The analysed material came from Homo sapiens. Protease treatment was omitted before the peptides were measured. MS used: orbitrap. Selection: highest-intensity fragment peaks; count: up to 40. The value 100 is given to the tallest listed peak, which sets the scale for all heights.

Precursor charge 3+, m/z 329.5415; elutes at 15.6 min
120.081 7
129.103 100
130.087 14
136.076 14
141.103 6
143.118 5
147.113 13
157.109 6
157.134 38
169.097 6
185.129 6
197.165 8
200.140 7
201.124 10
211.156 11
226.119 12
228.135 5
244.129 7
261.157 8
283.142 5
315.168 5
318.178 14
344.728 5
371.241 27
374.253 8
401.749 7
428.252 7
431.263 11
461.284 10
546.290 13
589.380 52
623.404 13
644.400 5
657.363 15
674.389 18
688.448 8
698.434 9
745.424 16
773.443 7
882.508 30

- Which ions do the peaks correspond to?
  y(1): 147.113
y(3): 374.253
y(5): 589.380
y(6): 688.448
y(6)++: 344.728
y(7)++: 401.749
b(2): 185.129
y(1)-H2O: 129.103
y(1)-NH3: 130.087
a(2): 157.134

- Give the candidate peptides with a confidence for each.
  AINVSKARK [secure, 98%]

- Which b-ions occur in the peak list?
  b2.

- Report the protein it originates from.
  Glutathione S-transferase 3, mitochondrial (MGST3, O14880), residues 26 to 34.

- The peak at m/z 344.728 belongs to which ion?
  The signal at m/z 344.728 corresponds to y(6)++, namely the last 6 residues (VSKARK), charge 2+.

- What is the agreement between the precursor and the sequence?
  The m/z calculates to 329.5417, so the error is -0.6 ppm.